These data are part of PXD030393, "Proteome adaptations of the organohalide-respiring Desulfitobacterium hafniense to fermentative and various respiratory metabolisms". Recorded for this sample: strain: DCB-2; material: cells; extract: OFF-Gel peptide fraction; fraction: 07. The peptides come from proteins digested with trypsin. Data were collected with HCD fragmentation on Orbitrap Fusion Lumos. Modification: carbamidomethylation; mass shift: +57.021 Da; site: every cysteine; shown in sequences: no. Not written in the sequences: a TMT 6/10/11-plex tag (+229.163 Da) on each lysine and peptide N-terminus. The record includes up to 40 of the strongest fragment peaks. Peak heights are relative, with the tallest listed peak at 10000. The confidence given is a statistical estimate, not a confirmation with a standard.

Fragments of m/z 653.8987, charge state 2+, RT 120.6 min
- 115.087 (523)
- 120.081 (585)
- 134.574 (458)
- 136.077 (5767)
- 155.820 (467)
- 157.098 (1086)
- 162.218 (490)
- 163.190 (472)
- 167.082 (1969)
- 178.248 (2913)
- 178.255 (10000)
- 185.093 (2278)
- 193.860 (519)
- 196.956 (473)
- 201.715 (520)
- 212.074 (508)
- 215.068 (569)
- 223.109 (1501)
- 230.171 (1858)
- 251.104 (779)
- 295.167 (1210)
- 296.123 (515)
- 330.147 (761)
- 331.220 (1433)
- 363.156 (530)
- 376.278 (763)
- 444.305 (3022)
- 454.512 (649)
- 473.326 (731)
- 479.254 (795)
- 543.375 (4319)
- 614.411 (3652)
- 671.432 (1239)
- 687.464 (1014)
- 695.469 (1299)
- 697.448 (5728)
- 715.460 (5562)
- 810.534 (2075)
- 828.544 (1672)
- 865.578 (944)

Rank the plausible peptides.
TLVATLPSYL (99%)

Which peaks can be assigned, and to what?
y2+ = 295.167, y4+ = 479.254, b1+ = 331.220, b2+ = 444.305, b3+ = 543.375, b4+ = 614.411, b5+ = 715.460, b6+ = 828.544, b5-H2O+ = 697.448, b6-H2O+ = 810.534, a5+ = 687.464, int PS-CO = 157.098, int PS-H2O = 167.082, int PS = 185.093, int SY-CO = 223.109, int SY = 251.104, Y immonium = 136.077, intact tag = 230.171

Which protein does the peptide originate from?
Protein translocase subunit SecA (secA, Q24MT3), residues 106 to 115.

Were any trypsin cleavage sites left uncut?
No site was missed.

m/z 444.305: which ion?
The identity of the m/z 444.305 peak is b2+: the first 2 residues (TL), charge 1+.

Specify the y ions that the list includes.
y2 and y4.